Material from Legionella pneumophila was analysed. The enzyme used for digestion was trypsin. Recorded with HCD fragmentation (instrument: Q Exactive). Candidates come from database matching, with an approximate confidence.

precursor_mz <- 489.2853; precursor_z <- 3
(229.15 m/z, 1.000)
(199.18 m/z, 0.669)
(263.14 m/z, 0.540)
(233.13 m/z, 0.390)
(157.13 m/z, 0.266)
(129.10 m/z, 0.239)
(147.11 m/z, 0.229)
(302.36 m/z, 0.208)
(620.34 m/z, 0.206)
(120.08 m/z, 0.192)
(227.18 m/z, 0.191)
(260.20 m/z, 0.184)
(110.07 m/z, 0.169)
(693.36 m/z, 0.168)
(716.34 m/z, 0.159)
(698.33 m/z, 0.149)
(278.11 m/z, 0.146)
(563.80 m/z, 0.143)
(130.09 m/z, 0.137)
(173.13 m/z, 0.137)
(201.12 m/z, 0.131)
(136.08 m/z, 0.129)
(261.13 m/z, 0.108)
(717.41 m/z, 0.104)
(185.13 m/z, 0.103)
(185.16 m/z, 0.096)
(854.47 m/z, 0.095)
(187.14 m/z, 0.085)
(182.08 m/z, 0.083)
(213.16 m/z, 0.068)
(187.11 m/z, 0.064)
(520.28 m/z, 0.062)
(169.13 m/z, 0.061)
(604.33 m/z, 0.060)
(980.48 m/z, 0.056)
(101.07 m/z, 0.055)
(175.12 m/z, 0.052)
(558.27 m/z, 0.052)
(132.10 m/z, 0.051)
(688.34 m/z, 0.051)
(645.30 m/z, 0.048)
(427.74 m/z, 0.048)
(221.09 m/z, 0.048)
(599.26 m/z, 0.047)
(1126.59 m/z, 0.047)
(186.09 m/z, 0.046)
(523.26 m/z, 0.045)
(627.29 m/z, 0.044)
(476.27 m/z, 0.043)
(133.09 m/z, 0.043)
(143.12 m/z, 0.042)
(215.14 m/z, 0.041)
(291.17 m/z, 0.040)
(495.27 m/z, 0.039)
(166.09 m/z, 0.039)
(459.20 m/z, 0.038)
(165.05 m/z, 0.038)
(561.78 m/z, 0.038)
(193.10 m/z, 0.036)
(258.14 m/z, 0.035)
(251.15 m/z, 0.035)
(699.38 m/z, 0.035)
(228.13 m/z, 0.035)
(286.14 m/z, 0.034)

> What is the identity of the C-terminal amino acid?
It is lysine (K).

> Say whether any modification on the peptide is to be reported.
None to report.

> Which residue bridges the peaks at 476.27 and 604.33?
gap=128.06; residue=glutamine (Q); residue mass=128.06

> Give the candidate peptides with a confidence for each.
LILSGQHLQSELK (0.99)

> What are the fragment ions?
y1 +K (147.11) | y2 +L (260.20) | y4 +SE (476.27) | y5 +Q (604.33) | y6 +L (717.41) | y7 +H (854.47) | y7²⁺ (427.74) | y9²⁺ +GQ (520.28) | y10 +S (1126.59) | y10²⁺ (563.80) | y11²⁺ +L (620.34) | b2 +LI (227.18) | y1-H2O (129.10) | y1-NH3 (130.09) | a2 (199.18) | LSG internal (258.14) | imm Q (101.07) | imm H (110.07)

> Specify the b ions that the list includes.
b2.

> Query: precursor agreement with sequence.
The calculated m/z comes out at 489.2840, for an error of +2.8 ppm.

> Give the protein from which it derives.
HlyC/CorC family transporter (JBK99_15300, A0AAN5Q2W8), residues 188 to 200; number of other genes with the same peptide: 5.

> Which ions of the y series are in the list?
y1, y2, y4, y5, y6, y7, y9, y10 and y11.